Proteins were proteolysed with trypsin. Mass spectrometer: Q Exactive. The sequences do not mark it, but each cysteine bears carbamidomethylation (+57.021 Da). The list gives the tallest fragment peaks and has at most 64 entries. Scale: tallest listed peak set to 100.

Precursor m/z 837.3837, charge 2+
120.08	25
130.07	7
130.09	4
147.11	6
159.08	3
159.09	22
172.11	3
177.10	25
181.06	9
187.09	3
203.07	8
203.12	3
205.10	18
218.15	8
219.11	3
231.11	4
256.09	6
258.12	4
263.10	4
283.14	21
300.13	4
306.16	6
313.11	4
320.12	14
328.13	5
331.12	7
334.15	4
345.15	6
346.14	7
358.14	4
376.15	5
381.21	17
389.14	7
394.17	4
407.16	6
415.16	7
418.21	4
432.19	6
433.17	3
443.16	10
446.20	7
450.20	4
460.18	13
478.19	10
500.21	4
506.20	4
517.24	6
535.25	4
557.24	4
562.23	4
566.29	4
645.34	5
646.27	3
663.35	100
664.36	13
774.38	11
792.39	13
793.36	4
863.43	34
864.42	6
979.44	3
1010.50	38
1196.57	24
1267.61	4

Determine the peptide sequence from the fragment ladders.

The precursor ion (m/z 837.3837, charge 2+) has a neutral mass of 1672.753 Da.

y ladder, read from the C-terminal end, beginning with water plus a proton (19.018):
y1 147.11: +128.09 = K
y2 218.15: +71.04 = A
y3 381.21: +163.06 = Y
y5 566.29: +185.08 = a gap that fits A + N, or G + Q (order open)
y6 663.35: +97.06 = P
y7 792.39: +129.04 = E
y8 863.43: +71.04 = A
y9 1010.50: +147.07 = F
y10 1196.57: +186.07 = W
y11 1267.61: +71.04 = A
MH+ exceeds the last y ion by 406.15, corresponding to an unread stretch

Here is the b series, read from the N-terminus and starting from a proton (1.007):
b2 205.10: +204.09 = a gap that fits F + G (order open)
b3 320.12: +115.02 = D
b4 407.16: +87.04 = S
b5 478.19: +71.03 = A

The steps fix [204.09 Da]DSAWFAEP[185.08 Da]YAK, where a mass stands for residues that they leave open.

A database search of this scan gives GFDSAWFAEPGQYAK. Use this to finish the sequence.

204.09 Da is GF, whose residues add up to 204.090.
185.08 Da is GQ, whose residues add up to 185.080.
The peptide's calculated mass is 1672.752 Da.

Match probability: 0.99
Labelled peaks:
immonium F 120.08
y1-NH3 130.09
y1 147.11
internal SA 159.08
immonium W 159.09
a2 177.10
b2-H2O 187.09
internal DS 203.07
b2 205.10
y2 218.15
internal FA 219.11
internal AW 258.12
internal FD 263.10
internal PGQ 283.14
internal WF-CO 306.16
b3 320.12
internal WF 334.15
internal SAW 345.15
y3 381.21
b4-H2O 389.14
b4 407.16
internal PGQY 446.20
a5 450.20
b5-H2O 460.18
b5 478.19
internal PGQYA 517.24
y5 566.29
y6 663.35
y7-H2O 774.38
y7 792.39
y8 863.43
y9 1010.50
y10 1196.57
y11 1267.61